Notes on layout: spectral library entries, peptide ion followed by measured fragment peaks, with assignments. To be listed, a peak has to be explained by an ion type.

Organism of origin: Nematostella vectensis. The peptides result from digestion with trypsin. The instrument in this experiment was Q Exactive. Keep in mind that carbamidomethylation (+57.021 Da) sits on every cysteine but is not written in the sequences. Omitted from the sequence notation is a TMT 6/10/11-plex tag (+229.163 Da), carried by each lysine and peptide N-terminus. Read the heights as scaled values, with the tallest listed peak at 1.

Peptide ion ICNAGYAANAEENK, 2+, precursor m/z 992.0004
133.04 : 0.02 imm C(cam)
136.08 : 0.02 imm Y
230.17 : 1.00 intact tag
315.26 : 0.18 a1
343.25 : 0.21 b1
376.27 : 0.16 y1
473.29 : 0.02 y2-NH3
475.29 : 0.04 a2
490.32 : 0.19 y2
503.28 : 0.11 b2
589.33 : 0.05 a3
601.35 : 0.02 y3-H2O
617.32 : 0.12 b3
619.36 : 0.11 y3
660.37 : 0.07 a4
688.36 : 0.10 b4
730.39 : 0.02 y4-H2O
748.40 : 0.07 y4
819.43 : 0.07 y5
880.45 : 0.07 a6
908.45 : 0.11 b6
916.45 : 0.02 y6-NH3
933.48 : 0.05 y6
979.48 : 0.09 b7
983.49 : 0.07 p-NH3²⁺
1004.52 : 0.07 y7
1050.52 : 0.05 b8
1075.55 : 0.08 y8
1164.56 : 0.04 b9
1235.60 : 0.02 b10
1238.62 : 0.02 y9
1295.63 : 0.05 y10
1364.64 : 0.02 b11
1366.68 : 0.03 y11
1480.71 : 0.01 y12
1493.68 : 0.02 b12
1607.72 : 0.01 b13
1640.75 : 0.02 y13
Chance of being right: 99%

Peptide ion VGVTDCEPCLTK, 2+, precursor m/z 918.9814
133.04 : 0.05 imm C(cam)
230.17 : 1.00 intact tag
301.24 : 0.22 a1
329.24 : 0.24 b1
371.17 : 0.03 int PCL
376.27 : 0.45 y1
386.26 : 0.24 b2
457.33 : 0.13 a3
477.32 : 0.17 y2
485.33 : 0.19 b3
586.37 : 0.08 b4
590.41 : 0.09 y3
701.40 : 0.35 b5
750.44 : 0.04 y4
833.44 : 0.04 a6
847.49 : 0.58 y5
861.43 : 0.07 b6
962.48 : 0.14 a7
976.53 : 0.05 y6
990.47 : 0.27 b7
1136.56 : 0.18 y7
1247.56 : 0.06 b9
1251.58 : 0.08 y8
1334.63 : 0.02 y9-H2O
1352.63 : 0.12 y9
1360.64 : 0.04 b10
1461.68 : 0.02 b11
1508.72 : 0.16 y11
Chance of being right: 99%

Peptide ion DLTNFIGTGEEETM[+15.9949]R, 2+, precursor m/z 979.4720
102.05 : 0.06 imm E
112.09 : 0.09 imm R-NH3
120.08 : 0.16 imm F
158.09 : 0.12 y1-NH3
175.12 : 0.63 y1
230.17 : 1.00 intact tag
258.16 : 0.06 y2-CH4SO
345.20 : 0.78 b1
359.20 : 0.16 y3-CH4SO
430.28 : 0.19 a2
458.28 : 0.29 b2
488.25 : 0.09 y4-CH4SO
559.33 : 0.20 b3
617.29 : 0.16 y5-CH4SO
673.37 : 0.47 b4
792.44 : 0.26 a5
803.35 : 0.06 y7-CH4SO
820.44 : 0.64 b5
905.52 : 0.11 a6
933.52 : 0.42 b6
961.41 : 0.37 y9-CH4SO
990.54 : 0.10 b7
1074.50 : 0.19 y10-CH4SO
1091.59 : 0.09 b8
1221.57 : 0.21 y11-CH4SO
1277.65 : 0.10 b10
1335.61 : 0.22 y12-CH4SO
1406.69 : 0.14 b11
1436.66 : 0.25 y13-CH4SO
1535.73 : 0.11 b12
1549.74 : 0.20 y14-CH4SO
Chance of being right: 99%

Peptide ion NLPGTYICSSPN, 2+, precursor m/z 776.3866
133.04 : 0.09 imm C(cam)
133.06 : 0.09 y1
136.08 : 0.20 imm Y
157.10 : 0.03 int SP-CO
167.08 : 0.01 int SP-H2O
185.09 : 0.05 int SP
212.10 : 0.01 y2-H2O
213.09 : 0.14 y2-NH3
230.11 : 1.00 y2
230.17 : 0.28 intact tag
238.12 : 0.02 int PGT-H2O
256.13 : 0.01 int PGT
274.12 : 0.02 int IC
299.13 : 0.02 y3-H2O
316.22 : 0.02 a1
317.09 : 0.03 int CSS-H2O
317.14 : 0.07 y3
335.10 : 0.01 int CSS
344.21 : 0.20 b1
419.19 : 0.02 int PGTY
429.30 : 0.11 a2
457.30 : 0.32 b2
554.35 : 0.01 b3
611.37 : 0.05 b4
684.42 : 0.03 a5
694.41 : 0.07 b5-H2O
712.42 : 0.17 b5
847.49 : 0.07 a6
857.47 : 0.04 b6-H2O
875.48 : 0.32 b6
960.57 : 0.03 a7
988.56 : 0.11 b7
1120.60 : 0.03 a8
1148.59 : 0.05 b8
1207.63 : 0.02 a9
1217.62 : 0.01 b9-H2O
1235.62 : 0.04 b9
1304.66 : 0.02 b10-H2O
Chance of being right: 99%

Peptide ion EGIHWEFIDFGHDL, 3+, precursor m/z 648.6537
110.07 : 1.00 imm H
120.08 : 0.08 imm F
132.10 : 0.01 y1
159.09 : 0.39 imm W
167.09 : 0.03 int GH-CO
195.09 : 0.06 int GH
230.17 : 0.03 intact tag
253.09 : 0.08 int HD
277.12 : 0.01 int EF
288.13 : 0.01 int WE-CO
310.11 : 0.03 int GHD
316.13 : 0.05 int WE
324.14 : 0.02 int HW
342.16 : 0.02 int FGH
359.21 : 0.03 b1
376.19 : 0.01 int FID
384.19 : 0.06 y3
416.23 : 0.11 b2
441.21 : 0.03 y4
457.18 : 0.05 int DFGH
463.20 : 0.02 int WEF
501.32 : 0.14 a3
529.32 : 0.32 b3
570.26 : 0.01 y5-H2O
588.28 : 0.03 y5
621.33 : 0.01 b8²⁺
638.38 : 0.12 a4
666.37 : 0.39 b4
685.29 : 0.02 y6-H2O
703.30 : 0.02 y6
816.39 : 0.01 y7
824.46 : 0.01 a5
852.45 : 0.10 b5
953.50 : 0.02 a6
963.45 : 0.01 y8
981.50 : 0.22 b6
1100.57 : 0.02 a7
1128.56 : 0.10 b7
1338.66 : 0.01 b9-H2O
1356.67 : 0.07 b9
Chance of being right: 99%

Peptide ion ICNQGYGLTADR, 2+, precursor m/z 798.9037
112.09 : 0.10 imm R-NH3
133.04 : 0.04 imm C(cam)
136.08 : 0.19 imm Y
157.11 : 0.04 y1-H2O
158.09 : 0.12 y1-NH3
175.12 : 0.97 y1
230.17 : 1.00 intact tag
273.12 : 0.11 y2-NH3
288.12 : 0.03 int TAD
290.14 : 0.04 y2
315.26 : 0.26 a1
343.25 : 0.26 b1
344.15 : 0.06 y3-NH3
361.18 : 0.04 y3
445.20 : 0.04 y4-NH3
462.23 : 0.05 y4
475.29 : 0.03 a2
503.28 : 0.12 b2
617.32 : 0.09 b3
632.33 : 0.05 y6
717.39 : 0.08 a4
745.38 : 0.13 b4
789.89 : 0.07 p-H2O²⁺
795.39 : 0.03 y7
802.40 : 0.28 b5
852.42 : 0.13 y8
937.47 : 0.09 a6
963.45 : 0.04 y9-NH3
965.47 : 0.13 b6
980.47 : 0.07 y9
1022.49 : 0.25 b7
1077.49 : 0.03 y10-NH3
1094.52 : 0.11 y10
1107.58 : 0.05 a8
1135.57 : 0.13 b8
1237.52 : 0.04 y11-NH3
1254.55 : 0.36 y11
1422.67 : 0.21 b11
Chance of being right: 99%